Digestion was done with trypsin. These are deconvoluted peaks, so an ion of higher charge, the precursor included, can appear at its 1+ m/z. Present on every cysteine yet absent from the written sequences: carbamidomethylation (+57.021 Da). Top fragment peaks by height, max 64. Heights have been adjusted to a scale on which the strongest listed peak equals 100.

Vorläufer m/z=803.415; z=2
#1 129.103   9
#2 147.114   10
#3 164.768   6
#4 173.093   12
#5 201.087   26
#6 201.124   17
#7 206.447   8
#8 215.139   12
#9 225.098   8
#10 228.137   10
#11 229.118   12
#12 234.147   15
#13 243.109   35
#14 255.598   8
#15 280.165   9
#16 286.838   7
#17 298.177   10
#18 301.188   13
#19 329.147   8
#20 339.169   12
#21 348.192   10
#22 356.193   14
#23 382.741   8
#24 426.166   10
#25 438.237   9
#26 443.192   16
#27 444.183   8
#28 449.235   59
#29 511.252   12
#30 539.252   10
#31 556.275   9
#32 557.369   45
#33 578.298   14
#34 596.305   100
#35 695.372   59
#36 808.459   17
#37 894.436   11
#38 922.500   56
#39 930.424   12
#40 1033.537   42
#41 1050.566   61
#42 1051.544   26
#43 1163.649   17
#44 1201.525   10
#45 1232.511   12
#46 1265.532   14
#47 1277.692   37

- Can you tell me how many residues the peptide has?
  The peptide has 14 residues.

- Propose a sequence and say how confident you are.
  AEQNIQNLVFTNSK (very strong, 99%)

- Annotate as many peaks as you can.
  y1+ = 147.11 | y2+ = 234.15 | y3+ = 348.19 | y4+ = 449.24 | y5+ = 596.31 | y6+ = 695.37 | y7+ = 808.46 | y8+ = 922.50 | y9+ = 1050.57 | y10+ = 1163.65 | y11+ = 1277.69 | b2+ = 201.09 | b3+ = 329.15 | b4+ = 443.19 | b5+ = 556.28 | y1-H2O+ = 129.10 | y5-H2O+ = 578.30 | y9-NH3+ = 1033.54 | b4-NH3+ = 426.17 | b5-NH3+ = 539.25 | b8-NH3+ = 894.44 | a2+ = 173.09 | internal NI = 228.14 | internal QN = 243.11 | internal QNI = 356.19